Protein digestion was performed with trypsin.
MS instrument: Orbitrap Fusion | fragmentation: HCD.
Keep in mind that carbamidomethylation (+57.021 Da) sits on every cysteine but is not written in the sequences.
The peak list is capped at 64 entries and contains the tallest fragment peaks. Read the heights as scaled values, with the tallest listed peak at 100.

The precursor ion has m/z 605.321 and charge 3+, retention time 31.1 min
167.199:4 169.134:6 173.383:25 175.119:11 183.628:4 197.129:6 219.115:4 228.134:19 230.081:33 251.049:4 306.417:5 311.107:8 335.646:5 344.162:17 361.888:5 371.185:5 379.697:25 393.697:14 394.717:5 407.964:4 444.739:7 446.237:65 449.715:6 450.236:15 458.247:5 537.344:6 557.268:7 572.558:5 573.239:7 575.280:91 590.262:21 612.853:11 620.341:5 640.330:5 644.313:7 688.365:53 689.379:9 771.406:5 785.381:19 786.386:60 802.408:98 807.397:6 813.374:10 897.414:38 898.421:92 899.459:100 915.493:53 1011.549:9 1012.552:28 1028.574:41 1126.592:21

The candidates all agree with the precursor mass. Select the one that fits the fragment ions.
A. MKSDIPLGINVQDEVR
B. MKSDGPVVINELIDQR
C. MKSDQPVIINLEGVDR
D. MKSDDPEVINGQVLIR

Answer: C
Matched fragment ions of the b and y series: 3 for A, 1 for B, 18 for C and 1 for D.

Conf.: 0.99
Annotated peaks: 169.134 = internal-PV-CO, 175.119 = y1, 197.129 = internal-PV, 228.134 = internal-IN, 335.646 = b6-NH3^2, 344.162 = b6^2, 393.697 = b7^2, 446.237 = y4, 450.236 = b8^2, 458.247 = y8^2, 537.344 = internal-PVIIN, 557.268 = y5-H2O, 573.239 = b5-NH3, 575.280 = y5, 590.262 = b5, 612.853 = y11^2, 620.341 = b11^2, 688.365 = y6, 785.381 = y7-NH3, 786.386 = b7, 802.408 = y7, 899.459 = b8, 915.493 = y8, 1011.549 = y9-NH3, 1012.552 = b9, 1028.574 = y9, 1126.592 = b10